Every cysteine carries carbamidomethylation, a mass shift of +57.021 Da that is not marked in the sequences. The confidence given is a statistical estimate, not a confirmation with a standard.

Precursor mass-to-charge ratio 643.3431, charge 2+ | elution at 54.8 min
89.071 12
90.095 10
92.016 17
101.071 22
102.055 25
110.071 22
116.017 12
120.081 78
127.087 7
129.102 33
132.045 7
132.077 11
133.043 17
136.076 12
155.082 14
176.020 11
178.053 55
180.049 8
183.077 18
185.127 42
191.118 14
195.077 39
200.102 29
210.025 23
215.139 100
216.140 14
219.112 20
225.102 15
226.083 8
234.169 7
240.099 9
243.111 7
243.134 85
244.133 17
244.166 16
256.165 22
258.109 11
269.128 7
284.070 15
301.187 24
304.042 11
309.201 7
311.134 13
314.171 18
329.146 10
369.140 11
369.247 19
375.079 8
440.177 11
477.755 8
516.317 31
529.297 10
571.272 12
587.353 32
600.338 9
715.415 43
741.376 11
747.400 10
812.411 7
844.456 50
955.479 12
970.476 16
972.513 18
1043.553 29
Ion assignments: {"185.127": "y1", "256.165": "y2", "369.247": "y3", "516.317": "y4", "587.353": "y5", "715.415": "y6", "844.456": "y7", "972.513": "y8", "1043.553": "y9", "243.134": "b2", "314.171": "b3", "571.272": "b5", "955.479": "y8-17", "477.755": "y8-18^2+", "215.139": "a2", "191.118": "internal AF-28", "200.102": "internal AQ", "219.112": "internal AF", "240.099": "internal QE-18", "258.109": "internal QE", "311.134": "internal EAQ-18", "329.146": "internal EAQ", "101.071": "imm Q", "102.055": "imm E", "120.081": "imm F"}
Peptide call: LEAQEQAFLAR[Label:13C(6)15N(4)]
Estimated confidence: near certain
Modifications: a heavy SILAC label on R11
Calculated monoisotopic mass: 1284.6702 Da
Mass error: +1.1 ppm
Explained intensity: 57%
Cleavages seen: 9 of 10
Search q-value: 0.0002
Order not fixed by the main ion series: L1-E2

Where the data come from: The sample originates from Homo sapiens. Conditions of this sample: strain: HEK293; material: cells; extract: streptavidin pulldown; silac mix: light naive cells vs heavy SBP-tagged eIF4A1-expressing cells. Digestion protease: trypsin. Which instrument? Q Exactive.